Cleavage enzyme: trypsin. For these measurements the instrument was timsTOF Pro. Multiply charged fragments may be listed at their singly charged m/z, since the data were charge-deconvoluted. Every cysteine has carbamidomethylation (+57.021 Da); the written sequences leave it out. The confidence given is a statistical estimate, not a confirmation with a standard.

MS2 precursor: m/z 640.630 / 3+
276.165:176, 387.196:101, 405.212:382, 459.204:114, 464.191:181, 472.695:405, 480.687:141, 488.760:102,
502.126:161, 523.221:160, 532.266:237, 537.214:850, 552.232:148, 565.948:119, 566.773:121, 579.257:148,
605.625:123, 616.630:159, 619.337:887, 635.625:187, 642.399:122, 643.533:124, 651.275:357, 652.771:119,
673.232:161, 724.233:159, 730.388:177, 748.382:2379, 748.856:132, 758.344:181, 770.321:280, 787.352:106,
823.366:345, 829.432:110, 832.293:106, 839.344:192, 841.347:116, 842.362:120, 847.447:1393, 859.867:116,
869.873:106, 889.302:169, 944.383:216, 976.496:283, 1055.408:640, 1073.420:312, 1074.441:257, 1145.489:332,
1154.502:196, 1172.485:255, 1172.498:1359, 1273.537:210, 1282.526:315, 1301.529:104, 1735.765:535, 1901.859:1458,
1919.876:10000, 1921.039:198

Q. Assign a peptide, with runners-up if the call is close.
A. ALGSHGSCSSEVEK(hib)ETR [fairly high, 90%]

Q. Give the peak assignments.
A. y2 at 276.165, y3-18 at 387.196, y3 at 405.212, b10(2+) at 472.695, y7(2+) at 488.760, y8(2+) at 532.266, b11(2+) at 537.214, y9-18(2+) at 566.773, y15(3+) at 579.257, y4 at 619.337, b13(2+) at 651.275, y5 at 748.382, b14(2+) at 758.344, b8 at 770.321, y13-18(2+) at 787.352, y6-18 at 829.432, b9-18 at 839.344, y6 at 847.447, y15-17(2+) at 859.867, b10 at 944.383, y7 at 976.496, b11-18 at 1055.408, b11 at 1073.420, b12-18 at 1154.502, b12 at 1172.498, a13 at 1273.537, b13 at 1301.529, y15 at 1735.765, p at 1919.876